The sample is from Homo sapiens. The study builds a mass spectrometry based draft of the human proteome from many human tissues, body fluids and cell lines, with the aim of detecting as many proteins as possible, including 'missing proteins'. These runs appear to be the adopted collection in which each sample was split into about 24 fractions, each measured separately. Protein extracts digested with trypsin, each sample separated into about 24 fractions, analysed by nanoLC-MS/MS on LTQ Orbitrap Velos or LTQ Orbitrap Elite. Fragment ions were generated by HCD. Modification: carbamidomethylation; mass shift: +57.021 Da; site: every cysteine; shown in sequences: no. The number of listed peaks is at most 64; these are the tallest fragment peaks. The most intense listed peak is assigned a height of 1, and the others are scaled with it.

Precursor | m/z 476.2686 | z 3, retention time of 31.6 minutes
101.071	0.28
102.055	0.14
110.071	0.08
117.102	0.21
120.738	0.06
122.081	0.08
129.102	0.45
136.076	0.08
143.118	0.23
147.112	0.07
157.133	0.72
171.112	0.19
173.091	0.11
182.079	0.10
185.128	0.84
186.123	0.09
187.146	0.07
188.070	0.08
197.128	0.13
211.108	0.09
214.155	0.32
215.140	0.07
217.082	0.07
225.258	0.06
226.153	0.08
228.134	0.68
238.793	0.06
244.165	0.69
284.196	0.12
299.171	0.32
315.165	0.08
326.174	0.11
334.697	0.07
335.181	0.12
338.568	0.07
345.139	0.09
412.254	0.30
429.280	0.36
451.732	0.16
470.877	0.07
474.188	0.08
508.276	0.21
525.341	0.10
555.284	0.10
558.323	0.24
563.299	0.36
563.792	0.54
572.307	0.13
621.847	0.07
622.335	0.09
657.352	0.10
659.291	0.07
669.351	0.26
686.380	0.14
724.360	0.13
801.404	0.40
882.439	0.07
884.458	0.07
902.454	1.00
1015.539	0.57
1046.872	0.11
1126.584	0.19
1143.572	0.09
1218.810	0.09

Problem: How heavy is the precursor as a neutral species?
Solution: Neutral mass: 1425.784 Da; formula: (m/z − 1.00728) × 3.

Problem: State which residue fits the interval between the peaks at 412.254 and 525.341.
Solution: For a gap of 113.087, the match is leucine or isoleucine (L/I), with residue mass 113.084.

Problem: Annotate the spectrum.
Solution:
| m/z | ion |
|---|---|
| 101.071 | imm. Q |
| 102.055 | imm. E |
| 129.102 | y1-H2O+ |
| 143.118 | internal AV-CO |
| 147.112 | y1+ |
| 157.133 | a2+ |
| 171.112 | internal AV |
| 185.128 | b2+ |
| 186.123 | internal GK |
| 197.128 | internal IT-H2O |
| 215.140 | internal IT |
| 217.082 | internal TD |
| 226.153 | y2-H2O+ |
| 228.134 | internal VQ |
| 244.165 | y2+ |
| 284.196 | b3+ |
| 299.171 | internal AVQ |
| 315.165 | internal EGK |
| 335.181 | y6-NH3++ |
| 345.139 | internal TDQ |
| 412.254 | b4+ |
| 429.280 | y4+ |
| 451.732 | y8++ |
| 508.276 | y9++ |
| 525.341 | b5+ |
| 558.323 | y5+ |
| 563.299 | y10-H2O++ |
| 563.792 | y10-NH3++ |
| 572.307 | y10++ |
| 657.352 | y12++ |
| 669.351 | y6-NH3+ |
| 686.380 | y6+ |
| 801.404 | y7+ |
| 902.454 | y8+ |
| 1015.539 | y9+ |

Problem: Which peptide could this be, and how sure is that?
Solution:
1) LAVQITDQEGKPK: 99%

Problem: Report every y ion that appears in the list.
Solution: y1, y2, y4, y5, y6, y7, y8, y9, y10 and y12.